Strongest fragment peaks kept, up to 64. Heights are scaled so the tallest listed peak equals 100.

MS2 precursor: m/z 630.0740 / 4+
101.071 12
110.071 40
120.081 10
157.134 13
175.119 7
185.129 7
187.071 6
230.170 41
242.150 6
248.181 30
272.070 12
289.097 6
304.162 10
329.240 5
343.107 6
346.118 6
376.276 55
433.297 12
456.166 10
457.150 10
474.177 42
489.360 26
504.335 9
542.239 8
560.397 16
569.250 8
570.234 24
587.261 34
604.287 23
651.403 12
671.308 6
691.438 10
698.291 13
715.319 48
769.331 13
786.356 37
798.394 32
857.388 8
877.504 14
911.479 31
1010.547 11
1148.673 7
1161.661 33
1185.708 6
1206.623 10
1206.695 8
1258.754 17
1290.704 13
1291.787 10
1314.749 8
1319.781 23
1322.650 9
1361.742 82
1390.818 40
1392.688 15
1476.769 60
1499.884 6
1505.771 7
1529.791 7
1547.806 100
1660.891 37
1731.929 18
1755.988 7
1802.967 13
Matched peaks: 376.28 is y(1); 489.36 is y(2); 560.40 is y(3); 691.44 is y(4); 877.50 is y(6); 1161.66 is y(8); 1290.70 is y(9); 1361.74 is y(10); 1476.77 is y(11); 1547.81 is y(12); 1660.89 is y(13); 1731.93 is y(14); 1802.97 is y(15); 289.10 is b(2); 474.18 is b(4); 587.26 is b(5); 715.32 is b(6); 786.36 is b(7); 857.39 is b(8); 1529.79 is y(12)-H2O; 272.07 is b(2)-NH3; 343.11 is b(3)-NH3; 456.17 is b(4)-H2O; 457.15 is b(4)-NH3; 569.25 is b(5)-H2O; 570.23 is b(5)-NH3; 698.29 is b(6)-NH3; 769.33 is b(7)-NH3; 101.07 is a(1); 157.13 is int. AI-CO; 185.13 is int. AI; 187.07 is int. AD; 242.15 is int. LQ; 346.12 is int. C[+57.0215]AN; 230.17 is whole tag
Top hit: QC[+57.0215]ANLQAAIADAEQRGEMALK[+229.1629]
How sure: secure, 99%
Calculated mass: 2516.2678 Da; Intensity explained: 67%; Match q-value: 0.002; Measured neutral mass: 2516.267 Da; Order taken from the database: Q1-C2, A3-N4, Q14-R15, G16-E17

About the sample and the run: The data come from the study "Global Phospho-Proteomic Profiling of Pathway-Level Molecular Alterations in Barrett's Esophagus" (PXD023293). The sample derives from Homo sapiens. Sample conditions: material: esophageal biopsy; multiplexed: Barrett's esophagus, paired adjacent normal and non-Barrett's control biopsies. Protease used: trypsin. Tandem mass spectra were obtained on Q Exactive HF-X. Where isotope peaks gave a fragment's charge, it was converted to its singly charged m/z.